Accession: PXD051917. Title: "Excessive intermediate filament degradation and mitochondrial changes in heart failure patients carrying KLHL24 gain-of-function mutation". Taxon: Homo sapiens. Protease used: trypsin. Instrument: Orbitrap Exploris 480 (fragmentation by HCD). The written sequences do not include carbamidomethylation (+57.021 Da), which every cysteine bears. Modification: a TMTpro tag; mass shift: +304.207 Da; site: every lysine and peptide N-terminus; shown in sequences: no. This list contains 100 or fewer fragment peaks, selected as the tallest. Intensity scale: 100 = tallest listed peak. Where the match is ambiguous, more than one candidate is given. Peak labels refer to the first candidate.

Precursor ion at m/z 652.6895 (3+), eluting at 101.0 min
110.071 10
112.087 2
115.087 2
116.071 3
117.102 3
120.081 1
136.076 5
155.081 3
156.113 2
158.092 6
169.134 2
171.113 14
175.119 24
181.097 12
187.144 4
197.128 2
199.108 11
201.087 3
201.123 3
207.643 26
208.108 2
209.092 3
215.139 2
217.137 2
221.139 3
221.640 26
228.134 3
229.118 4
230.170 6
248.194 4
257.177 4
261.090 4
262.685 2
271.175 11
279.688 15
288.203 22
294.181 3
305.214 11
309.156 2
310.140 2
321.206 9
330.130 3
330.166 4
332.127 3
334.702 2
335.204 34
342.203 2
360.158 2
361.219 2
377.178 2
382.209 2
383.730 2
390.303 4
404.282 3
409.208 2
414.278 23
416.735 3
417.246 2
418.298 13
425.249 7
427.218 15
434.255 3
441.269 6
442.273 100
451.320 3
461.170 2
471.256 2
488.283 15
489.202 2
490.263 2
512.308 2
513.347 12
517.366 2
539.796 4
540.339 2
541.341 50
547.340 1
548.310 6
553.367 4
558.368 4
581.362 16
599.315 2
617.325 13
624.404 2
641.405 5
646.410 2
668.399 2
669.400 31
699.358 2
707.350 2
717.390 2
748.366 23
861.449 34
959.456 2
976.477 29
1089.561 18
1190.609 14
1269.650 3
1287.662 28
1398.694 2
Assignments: y1 175.119, y2 288.203, y3 417.246, y4 488.283, y5 617.325, y6 748.366, y7 861.449, y8 976.477, y9 1089.561, y10 1190.609, y11 1287.662, b1 442.273, b1^2+ 221.640, b2 541.341, b2^2+ 271.175, b3 669.400, b3^2+ 335.204, b4^2+ 383.730, b5^2+ 434.255, b7^2+ 548.310, y1-NH3 158.092, y4-NH3 471.256, y5-H2O 599.315, y8-NH3 959.456, y11-H2O 1269.650, y12-NH3 1398.694, y12-H2O^2+ 699.358, b5-H2O^2+ 425.249, b7-NH3^2+ 539.796, a1 414.278, a2 513.347, a3 641.405, internal PT-CO 171.113, internal PT-H2O 181.097, internal TL-CO 187.144, internal TL-H2O 197.128, internal PT 199.108, internal EA 201.087, internal LD-CO 201.123, internal TL 215.139, internal VQ 228.134, internal LD 229.118, internal ME 261.090, internal EAE 330.130, internal TLD 330.166, internal MEA 332.127, internal LDL 342.203, internal DLM 360.158, internal PTLD 427.218, internal MEAE 461.170, internal DLME 489.202, imm H 110.071, imm R-NH3 112.087, intact tag 305.214
Suggested sequence: HVQPTLDLMEAELR
Posterior probability: 99%
Chemical formula: C79[13C]7H143N21[15N]2O26S | Intensity explained: 78% | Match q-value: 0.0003 | Protein match: Chondroitin sulfate proteoglycan 4 (CSPG4, Q6UVK1) | Location: 451-464 | Stretches of unproven order: none